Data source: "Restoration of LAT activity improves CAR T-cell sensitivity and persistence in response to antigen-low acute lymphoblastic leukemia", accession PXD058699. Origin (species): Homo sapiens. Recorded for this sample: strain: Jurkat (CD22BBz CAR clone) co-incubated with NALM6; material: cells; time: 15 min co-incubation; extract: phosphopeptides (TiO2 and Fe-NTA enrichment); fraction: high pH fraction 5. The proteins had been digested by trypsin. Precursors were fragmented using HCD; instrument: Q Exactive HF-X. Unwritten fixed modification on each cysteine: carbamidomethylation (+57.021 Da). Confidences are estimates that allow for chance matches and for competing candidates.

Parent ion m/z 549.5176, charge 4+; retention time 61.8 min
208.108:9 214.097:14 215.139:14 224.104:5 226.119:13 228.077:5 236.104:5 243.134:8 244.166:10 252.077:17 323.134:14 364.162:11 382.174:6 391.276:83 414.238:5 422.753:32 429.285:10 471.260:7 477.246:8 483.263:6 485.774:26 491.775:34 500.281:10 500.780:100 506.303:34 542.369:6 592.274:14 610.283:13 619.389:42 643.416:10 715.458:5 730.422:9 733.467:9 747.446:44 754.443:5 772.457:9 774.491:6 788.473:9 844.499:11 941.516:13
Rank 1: LEDELKDDAQS(ph)VETLGKPK [0.90]
Modified residues: phosphorylation on S11
Elemental formula: C90H152N23O38P
Calculated monoisotopic mass: 2194.0406 Da
Cleavages seen: 6 of 18
Protein match: Protein ELYS (AHCTF1, Q8WYP5)
Position in protein: 2171-2189
Organism: Homo sapiens
Measured neutral mass: 2194.041 Da
Stretches of unproven order: L1-E2, D3-V12, G16-K17, P18-K19
Peak labels:
  215.139 y6(3+)
  243.134 b2
  244.166 y2
  429.285 y4
  542.369 y5
  643.416 y6
  754.443 y7-H2O
  772.457 y7